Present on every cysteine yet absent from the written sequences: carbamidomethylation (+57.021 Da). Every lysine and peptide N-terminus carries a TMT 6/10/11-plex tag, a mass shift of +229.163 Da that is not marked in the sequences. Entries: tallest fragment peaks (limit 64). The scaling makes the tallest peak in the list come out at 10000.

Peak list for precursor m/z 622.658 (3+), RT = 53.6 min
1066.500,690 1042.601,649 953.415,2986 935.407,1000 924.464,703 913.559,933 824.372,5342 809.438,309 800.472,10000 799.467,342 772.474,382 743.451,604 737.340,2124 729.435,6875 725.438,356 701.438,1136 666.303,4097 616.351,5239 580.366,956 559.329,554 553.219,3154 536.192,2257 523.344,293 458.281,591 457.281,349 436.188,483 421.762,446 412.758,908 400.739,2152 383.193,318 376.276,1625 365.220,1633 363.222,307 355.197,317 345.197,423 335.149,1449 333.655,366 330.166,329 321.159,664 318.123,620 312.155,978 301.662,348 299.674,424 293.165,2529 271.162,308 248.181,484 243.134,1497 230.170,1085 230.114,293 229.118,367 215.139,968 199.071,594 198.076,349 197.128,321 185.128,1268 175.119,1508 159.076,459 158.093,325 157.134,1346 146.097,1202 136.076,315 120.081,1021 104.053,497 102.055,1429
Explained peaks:
175.119 → y1
335.149 → y2
553.219 → y3
666.303 → y4
333.655 → y4^2
737.340 → y5
824.372 → y6
953.415 → y7
1066.500 → y8
345.197 → b1
458.281 → b2
559.329 → b3
616.351 → b4
729.435 → b5
800.472 → b6
913.559 → b7
1042.601 → b8
158.093 → y1-NH3
318.123 → y2-NH3
536.192 → y3-NH3
935.407 → y7-H2O
701.438 → a5
772.474 → a6
157.134 → internal LA-CO
159.076 → internal TG
185.128 → internal LA
197.128 → internal IT-H2O
215.139 → internal IT
243.134 → internal LE
312.155 → internal LES-H2O
330.166 → internal LES
102.055 → imm(E)
230.170 → intact tag
Possible sequences:
1) DITGLALESALW(+31.99)CR, 90%
Theoretical neutral mass: 1864.9556 Da
Share of listed intensity explained: 74%
Bond coverage: 13 of 13
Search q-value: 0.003
Order not fixed by the main ion series: none

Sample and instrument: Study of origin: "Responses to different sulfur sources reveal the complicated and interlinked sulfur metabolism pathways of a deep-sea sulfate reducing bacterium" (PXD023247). The sample was sourced from Oceanidesulfovibrio marinus. Conditions of this sample: run type: fraction series; strain: CS1; material: cells. For digestion, trypsin was used. Instrument: Q Exactive Plus (fragmentation by HCD).